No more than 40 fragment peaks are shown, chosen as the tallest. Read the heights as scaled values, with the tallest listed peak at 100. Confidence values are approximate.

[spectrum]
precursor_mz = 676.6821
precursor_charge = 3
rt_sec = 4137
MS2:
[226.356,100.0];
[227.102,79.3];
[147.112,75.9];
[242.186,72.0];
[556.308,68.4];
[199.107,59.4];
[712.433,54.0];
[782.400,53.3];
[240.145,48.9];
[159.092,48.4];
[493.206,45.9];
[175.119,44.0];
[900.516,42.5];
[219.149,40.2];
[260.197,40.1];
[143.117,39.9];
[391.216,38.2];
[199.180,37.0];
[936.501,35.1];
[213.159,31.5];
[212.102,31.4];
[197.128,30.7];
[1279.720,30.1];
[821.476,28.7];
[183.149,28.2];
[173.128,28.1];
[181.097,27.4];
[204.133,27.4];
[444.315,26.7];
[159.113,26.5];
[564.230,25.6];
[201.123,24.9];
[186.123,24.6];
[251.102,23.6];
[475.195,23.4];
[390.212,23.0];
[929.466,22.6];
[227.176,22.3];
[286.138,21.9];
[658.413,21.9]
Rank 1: (+57.02)-KEAGIPEFYDYDVALIK (likely, 65%); alternatively K(+57.02)EAGIPEFYDYDVALIK (long shot, 25%)
Protein match: Complement factor B (CFB, P00751)
Position in protein: 565-581
Annotated peaks for the first candidate:
| m/z | ion |
|---|---|
| 147.112 | y1 |
| 242.186 | y2-H2O |
| 556.308 | b5 |
| 782.400 | b7 |
| 260.197 | y2 |
| 936.501 | y8 |
| 821.476 | y7 |
| 444.315 | y4 |
| 186.123 | b1 |
| 929.466 | b8 |
| 286.138 | internal-DVA |
| 658.413 | y6 |

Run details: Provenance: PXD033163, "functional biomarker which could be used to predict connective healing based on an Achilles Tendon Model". This one is from Homo sapiens. Sample details: material: Achilles tendon biopsy; clinical group: acute Achilles tendon rupture; method: C18 nanoLC, Q Exactive HF, data-dependent HCD. The proteins underwent trypsin digestion. Frag. method: HCD.